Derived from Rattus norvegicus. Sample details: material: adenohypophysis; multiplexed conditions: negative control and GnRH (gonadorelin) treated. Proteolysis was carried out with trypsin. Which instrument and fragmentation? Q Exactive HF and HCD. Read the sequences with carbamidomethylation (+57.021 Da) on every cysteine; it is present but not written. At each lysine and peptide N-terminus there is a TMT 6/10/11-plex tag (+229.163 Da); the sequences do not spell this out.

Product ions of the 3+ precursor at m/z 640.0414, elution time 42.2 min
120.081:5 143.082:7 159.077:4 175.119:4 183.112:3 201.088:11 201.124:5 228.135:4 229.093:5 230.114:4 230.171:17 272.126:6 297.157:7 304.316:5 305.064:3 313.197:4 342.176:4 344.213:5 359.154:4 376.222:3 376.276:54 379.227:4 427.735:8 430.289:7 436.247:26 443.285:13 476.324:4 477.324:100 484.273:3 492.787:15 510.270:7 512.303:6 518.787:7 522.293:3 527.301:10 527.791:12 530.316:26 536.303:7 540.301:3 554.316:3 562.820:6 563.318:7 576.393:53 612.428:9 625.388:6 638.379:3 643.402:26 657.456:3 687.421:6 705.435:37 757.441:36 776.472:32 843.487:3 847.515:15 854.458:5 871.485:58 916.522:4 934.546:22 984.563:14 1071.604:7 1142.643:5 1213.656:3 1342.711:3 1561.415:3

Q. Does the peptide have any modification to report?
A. No reportable modification.

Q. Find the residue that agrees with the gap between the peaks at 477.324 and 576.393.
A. gap=99.069; residue=valine (V); residue mass=99.068

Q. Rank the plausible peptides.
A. NVSLNNLSAAEVTK
Probability: 99%

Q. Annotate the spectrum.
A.
143.08 → int. AA
159.08 → int. SA
183.11 → int. SL-H2O
201.09 → int. AE
201.12 → int. SL
228.14 → int. LN
229.09 → int. NN
230.11 → int. SAA
230.17 → tag ion
272.13 → int. AAE
342.18 → int. LNN
344.21 → b1+
359.15 → int. SAAE
376.28 → y1+
443.29 → b2+
477.32 → y2+
512.30 → b3-H2O+
530.32 → b3+
576.39 → y3+
625.39 → b4-H2O+
643.40 → b4+
687.42 → y4-H2O+
705.44 → y4+
757.44 → b5+
776.47 → y5+
843.49 → a6+
847.52 → y6+
854.46 → b6-NH3+
871.49 → b6+
916.52 → y7-H2O+
934.55 → y7+
984.56 → b7+
1071.60 → b8+
1142.64 → b9+
1342.71 → b11+

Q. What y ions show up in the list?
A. y1, y2, y3, y4, y5, y6 and y7.

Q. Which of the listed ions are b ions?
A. b1, b2, b3, b4, b5, b6, b7, b8, b9 and b11.